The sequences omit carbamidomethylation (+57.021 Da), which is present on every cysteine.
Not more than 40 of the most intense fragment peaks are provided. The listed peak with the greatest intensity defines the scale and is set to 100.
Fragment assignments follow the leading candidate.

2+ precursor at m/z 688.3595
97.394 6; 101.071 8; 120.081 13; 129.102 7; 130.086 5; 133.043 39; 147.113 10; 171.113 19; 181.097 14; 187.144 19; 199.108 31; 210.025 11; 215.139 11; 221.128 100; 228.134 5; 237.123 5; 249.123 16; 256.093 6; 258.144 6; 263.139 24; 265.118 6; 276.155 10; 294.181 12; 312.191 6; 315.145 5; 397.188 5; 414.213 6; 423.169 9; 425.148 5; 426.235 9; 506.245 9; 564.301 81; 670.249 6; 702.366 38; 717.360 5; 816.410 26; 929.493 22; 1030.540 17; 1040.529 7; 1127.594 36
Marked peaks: y1 147.11, y2 276.16, y4 506.25, y6 702.37, y7 816.41, y8 929.49, y9 1030.54, y10 1127.59, y10++ 564.30, b2 249.12, y1-H2O 129.10, y1-NH3 130.09, y2-H2O 258.14, a2 221.13, PT-CO internal 171.11, PT-H2O internal 181.10, TI-CO internal 187.14, PT internal 199.11, TI internal 215.14, IN internal 228.13, PTI-H2O internal 294.18, PTI internal 312.19, PTIN internal 426.24, Imm-F 120.08
Best match: TFPTINPVTEEK - very strong, 99%
Elemental formula: C62H98N14O21
Calculated mass: 1374.7031 Da
Mass error: +1.0 ppm
Protein match: Aldehyde dehydrogenase domain-containing protein (PLOB_00020019, A0ABN8RKQ5)

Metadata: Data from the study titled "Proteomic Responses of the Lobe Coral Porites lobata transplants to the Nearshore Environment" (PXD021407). Species of origin: Porites lobata. The sample: material: coral fragment; extract: host S9 post-mitochondrial protein fraction, tryptic digest. Peptides were produced with trypsin as the protease. Fragmentation by HCD; spectra measured on Q Exactive.